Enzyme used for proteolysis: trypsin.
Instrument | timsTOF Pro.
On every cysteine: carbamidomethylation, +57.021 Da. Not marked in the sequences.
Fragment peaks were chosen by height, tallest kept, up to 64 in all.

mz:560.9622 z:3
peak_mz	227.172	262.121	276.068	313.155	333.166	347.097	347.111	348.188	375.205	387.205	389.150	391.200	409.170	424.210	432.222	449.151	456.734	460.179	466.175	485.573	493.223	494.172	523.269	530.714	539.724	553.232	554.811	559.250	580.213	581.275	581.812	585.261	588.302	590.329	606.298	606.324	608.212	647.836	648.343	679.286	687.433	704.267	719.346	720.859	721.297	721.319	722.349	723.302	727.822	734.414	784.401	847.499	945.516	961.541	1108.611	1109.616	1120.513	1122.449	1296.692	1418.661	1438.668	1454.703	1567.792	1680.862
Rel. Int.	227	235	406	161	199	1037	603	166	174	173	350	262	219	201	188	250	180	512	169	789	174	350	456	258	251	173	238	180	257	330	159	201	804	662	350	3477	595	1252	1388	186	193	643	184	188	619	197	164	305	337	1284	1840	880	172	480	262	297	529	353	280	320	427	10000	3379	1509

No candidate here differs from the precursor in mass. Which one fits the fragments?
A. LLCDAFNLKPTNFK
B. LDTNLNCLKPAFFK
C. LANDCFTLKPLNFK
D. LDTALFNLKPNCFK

A; LLCDAFNLKPTNFK.

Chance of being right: 0.99
Peak annotations: 1454.703 [y12] | 606.324 [y5] | 1567.792 [y13] | 784.401 [y13²⁺] | 1680.862 [precursor] | 648.343 [y11²⁺ iso1] | 734.414 [y6] | 647.836 [y11²⁺] | 847.499 [y7] | 485.573 [y12³⁺] | 590.329 [y10²⁺] | 961.541 [y8] | 523.269 [y13³⁺] | 389.150 [internal-LCD] | 494.172 [internal-CDAF] | 1109.616 [y9 iso1] | 391.200 [y3-NH3] | 1108.611 [y9] | 554.811 [y9²⁺] | 227.172 [b2] | 719.346 [y12-NH3²⁺] | 387.205 [b3] | 581.812 [y10-NH3²⁺]